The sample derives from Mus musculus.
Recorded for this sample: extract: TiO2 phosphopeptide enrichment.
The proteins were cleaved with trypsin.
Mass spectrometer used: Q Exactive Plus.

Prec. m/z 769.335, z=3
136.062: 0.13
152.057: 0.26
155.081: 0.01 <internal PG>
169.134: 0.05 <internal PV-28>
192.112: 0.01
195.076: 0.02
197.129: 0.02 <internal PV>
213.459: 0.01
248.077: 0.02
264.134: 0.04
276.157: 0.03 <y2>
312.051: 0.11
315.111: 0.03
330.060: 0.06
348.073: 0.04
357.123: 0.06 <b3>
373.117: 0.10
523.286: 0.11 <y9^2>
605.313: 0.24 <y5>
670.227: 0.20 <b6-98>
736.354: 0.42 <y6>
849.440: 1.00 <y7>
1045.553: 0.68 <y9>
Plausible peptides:
1) [Gln->pyro-Glu]-QMNM[Oxidation]S[Phospho]PPPGNAGPVIMSLEEK (50%)
2) [Gln->pyro-Glu]-QM[Oxidation]NMS[Phospho]PPPGNAGPVIMSLEEK (40%)
Too few site-determining ions to place the modification firmly.
Measured neutral mass: 2304.983 Da